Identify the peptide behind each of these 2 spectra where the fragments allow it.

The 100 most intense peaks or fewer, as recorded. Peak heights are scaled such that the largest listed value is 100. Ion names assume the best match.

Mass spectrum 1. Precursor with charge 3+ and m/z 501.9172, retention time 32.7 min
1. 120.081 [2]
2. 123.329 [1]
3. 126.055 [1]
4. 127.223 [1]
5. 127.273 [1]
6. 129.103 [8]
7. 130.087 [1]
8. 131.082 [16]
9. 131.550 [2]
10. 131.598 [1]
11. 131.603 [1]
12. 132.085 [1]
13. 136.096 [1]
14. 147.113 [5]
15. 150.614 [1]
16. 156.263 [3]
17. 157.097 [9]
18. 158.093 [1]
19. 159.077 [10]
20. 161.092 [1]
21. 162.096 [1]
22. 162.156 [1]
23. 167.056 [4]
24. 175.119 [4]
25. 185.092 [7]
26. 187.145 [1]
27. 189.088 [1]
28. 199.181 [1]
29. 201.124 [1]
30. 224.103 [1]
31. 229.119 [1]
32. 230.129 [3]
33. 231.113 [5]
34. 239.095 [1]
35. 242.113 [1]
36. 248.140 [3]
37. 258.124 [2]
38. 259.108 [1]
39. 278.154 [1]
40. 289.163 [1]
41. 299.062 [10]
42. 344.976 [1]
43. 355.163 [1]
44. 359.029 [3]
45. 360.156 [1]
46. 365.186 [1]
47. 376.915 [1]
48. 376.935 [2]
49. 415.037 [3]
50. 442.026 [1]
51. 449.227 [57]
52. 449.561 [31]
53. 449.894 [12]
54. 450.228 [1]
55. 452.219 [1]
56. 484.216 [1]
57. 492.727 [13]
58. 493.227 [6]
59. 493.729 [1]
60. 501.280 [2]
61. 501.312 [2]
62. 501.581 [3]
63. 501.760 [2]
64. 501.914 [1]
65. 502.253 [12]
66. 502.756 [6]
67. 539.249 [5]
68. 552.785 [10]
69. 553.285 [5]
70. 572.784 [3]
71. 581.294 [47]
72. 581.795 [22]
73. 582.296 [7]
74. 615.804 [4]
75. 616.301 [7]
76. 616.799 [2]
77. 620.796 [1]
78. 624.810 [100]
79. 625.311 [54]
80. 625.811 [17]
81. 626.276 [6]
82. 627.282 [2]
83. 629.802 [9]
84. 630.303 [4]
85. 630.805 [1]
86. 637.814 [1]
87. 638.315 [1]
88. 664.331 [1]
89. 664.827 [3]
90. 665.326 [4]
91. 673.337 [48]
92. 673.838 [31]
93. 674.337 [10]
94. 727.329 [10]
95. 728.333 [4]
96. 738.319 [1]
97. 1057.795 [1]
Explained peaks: a2 at 131.082, internal-PS-CO at 157.097, y1-NH3 at 158.093, b2 at 159.077, y1 at 175.119, internal-PS at 185.092, internal-PSG-H2O at 224.103, internal-PSG at 242.113, y3 at 289.163, y14+++ at 449.227, y14+++ isotope at 449.561, y14+++ 2nd isotope at 449.894, y14+++ 3rd isotope at 450.228, precursor+++ at 501.914, y11++ at 552.785, y11++ isotope at 553.285, y12-NH3++ at 572.784, y12++ at 581.294, y12++ isotope at 581.795, y12++ 2nd isotope at 582.296, y13-H2O++ at 615.804, y13-NH3++ at 616.301, y13-NH3++ isotope at 616.799, y13++ at 624.810, y13++ isotope at 625.311, y13++ 2nd isotope at 625.811, y14-H2O++ at 664.331, y14-NH3++ at 664.827, y14-NH3++ isotope at 665.326, y14++ at 673.337, y14++ isotope at 673.838, y14++ 2nd isotope at 674.337, y8 at 738.319
Sequences that fit:
1) SAPSGPVR[Methyl]SSSGMGGR - toss-up, 40%

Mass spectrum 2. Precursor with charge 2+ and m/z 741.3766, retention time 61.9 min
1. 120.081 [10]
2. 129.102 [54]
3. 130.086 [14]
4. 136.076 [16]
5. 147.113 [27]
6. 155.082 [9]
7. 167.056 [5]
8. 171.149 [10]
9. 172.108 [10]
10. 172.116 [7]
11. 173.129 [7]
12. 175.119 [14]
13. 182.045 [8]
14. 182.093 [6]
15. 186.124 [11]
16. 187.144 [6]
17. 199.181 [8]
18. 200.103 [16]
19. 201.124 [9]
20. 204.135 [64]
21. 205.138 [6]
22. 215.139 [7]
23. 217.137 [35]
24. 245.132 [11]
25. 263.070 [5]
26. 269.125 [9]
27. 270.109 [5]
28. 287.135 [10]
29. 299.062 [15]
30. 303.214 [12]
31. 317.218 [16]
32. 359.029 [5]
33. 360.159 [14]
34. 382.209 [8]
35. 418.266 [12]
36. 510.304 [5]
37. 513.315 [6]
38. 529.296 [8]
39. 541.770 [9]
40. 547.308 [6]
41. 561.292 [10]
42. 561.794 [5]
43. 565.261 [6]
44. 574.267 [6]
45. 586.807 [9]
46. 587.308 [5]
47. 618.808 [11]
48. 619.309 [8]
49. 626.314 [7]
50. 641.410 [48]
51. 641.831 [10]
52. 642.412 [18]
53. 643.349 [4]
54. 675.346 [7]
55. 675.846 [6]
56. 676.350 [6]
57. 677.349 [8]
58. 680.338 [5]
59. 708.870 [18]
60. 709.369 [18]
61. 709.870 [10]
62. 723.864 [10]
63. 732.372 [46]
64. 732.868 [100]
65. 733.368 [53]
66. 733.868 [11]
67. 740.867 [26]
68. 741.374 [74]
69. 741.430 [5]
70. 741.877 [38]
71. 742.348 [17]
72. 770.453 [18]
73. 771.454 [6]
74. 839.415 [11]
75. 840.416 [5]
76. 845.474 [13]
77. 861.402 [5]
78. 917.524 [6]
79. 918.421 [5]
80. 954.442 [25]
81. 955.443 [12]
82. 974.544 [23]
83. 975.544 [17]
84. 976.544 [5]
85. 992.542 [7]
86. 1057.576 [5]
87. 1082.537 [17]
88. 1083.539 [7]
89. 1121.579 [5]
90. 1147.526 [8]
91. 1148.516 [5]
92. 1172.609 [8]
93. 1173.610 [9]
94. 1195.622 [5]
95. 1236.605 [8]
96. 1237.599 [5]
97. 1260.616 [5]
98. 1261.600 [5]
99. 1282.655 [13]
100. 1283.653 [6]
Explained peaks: Imm-F at 120.081, y1-H2O at 129.102, y1-NH3 at 130.086, y1 at 147.113, a2 at 217.137, b2 at 245.132, y2 at 303.214, b3 at 360.159, y9-CH4SO++ at 529.296, y9++ at 561.292, y9++ isotope at 561.794, y10-CH4SO++ at 586.807, y10-CH4SO++ isotope at 587.308, y10++ at 618.808, y10++ isotope at 619.309, y5 at 641.410, y5 isotope at 642.412, y11-CH4SO++ at 643.349, y11++ at 675.346, y11++ isotope at 675.846, y11++ 2nd isotope at 676.350, precursor-CH4SO++ at 708.870, precursor-CH4SO++ isotope at 709.369, precursor-CH4SO++ 2nd isotope at 709.870, precursor++ at 740.867, precursor++ isotope at 741.374, precursor++ 2nd isotope at 741.877, y6 at 770.453, y6 isotope at 771.454, y7 at 917.524, y8 at 974.544, y8 isotope at 975.544, y8 2nd isotope at 976.544, y9-CH4SO at 1057.576, y9 at 1121.579, y10-CH4SO at 1172.609, y10-CH4SO isotope at 1173.610, y10 at 1236.605, y10 isotope at 1237.599
Sequences that fit:
1) MLDM[Oxidation]GFEPQIRK isolated at M+1 - very likely, 90%
Theoretical neutral mass: 1479.7214 Da; Intensity explained: 45%; Cleavages seen: 9 of 11

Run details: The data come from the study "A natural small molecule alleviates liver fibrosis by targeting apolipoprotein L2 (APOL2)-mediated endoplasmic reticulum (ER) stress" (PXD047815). Sampled organism(s): Homo sapiens. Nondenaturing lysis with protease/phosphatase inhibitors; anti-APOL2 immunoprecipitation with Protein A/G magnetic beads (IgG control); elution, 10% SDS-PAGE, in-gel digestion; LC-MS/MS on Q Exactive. Sample details: strain: LX-2; material: cell lysate; treatment: TGF-β1. Peptides were produced with trypsin as the protease. The mass spectrometer used was Q Exactive, with HCD as the fragmentation method.